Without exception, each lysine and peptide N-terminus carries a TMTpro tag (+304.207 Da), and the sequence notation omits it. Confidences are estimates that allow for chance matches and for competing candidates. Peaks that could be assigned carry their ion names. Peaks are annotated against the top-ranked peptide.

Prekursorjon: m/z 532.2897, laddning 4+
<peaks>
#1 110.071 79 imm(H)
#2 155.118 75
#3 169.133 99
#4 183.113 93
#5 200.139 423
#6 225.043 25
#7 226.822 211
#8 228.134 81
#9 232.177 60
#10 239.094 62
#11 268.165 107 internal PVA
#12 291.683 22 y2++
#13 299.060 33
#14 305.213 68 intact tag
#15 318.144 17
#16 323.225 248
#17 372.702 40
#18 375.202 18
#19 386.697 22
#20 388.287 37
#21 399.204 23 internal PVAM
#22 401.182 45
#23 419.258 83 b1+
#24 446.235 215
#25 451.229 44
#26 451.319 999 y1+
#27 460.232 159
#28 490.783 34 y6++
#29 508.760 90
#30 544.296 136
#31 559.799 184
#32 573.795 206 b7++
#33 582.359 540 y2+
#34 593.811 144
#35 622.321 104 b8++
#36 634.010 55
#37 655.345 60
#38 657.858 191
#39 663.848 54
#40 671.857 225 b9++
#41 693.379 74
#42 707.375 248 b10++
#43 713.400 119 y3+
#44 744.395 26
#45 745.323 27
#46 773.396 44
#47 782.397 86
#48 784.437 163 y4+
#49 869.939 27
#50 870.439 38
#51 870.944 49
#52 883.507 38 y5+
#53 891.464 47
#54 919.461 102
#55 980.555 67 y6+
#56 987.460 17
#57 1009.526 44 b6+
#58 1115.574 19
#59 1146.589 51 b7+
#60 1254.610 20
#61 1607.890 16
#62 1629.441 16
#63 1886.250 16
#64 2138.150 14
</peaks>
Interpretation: NIFQSDHPVAMMK (prob. 0.99)
PTMs: only the fixed ones
Chemical formula: C82[13C]14H154N20[15N]4O25S2
Precursor mass error: -0.6 ppm
Bond coverage: 8 of 12
Residues whose order the peaks leave open: I2-D6

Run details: The proteins underwent trypsin digestion. Instrument of acquisition: Orbitrap Fusion Lumos.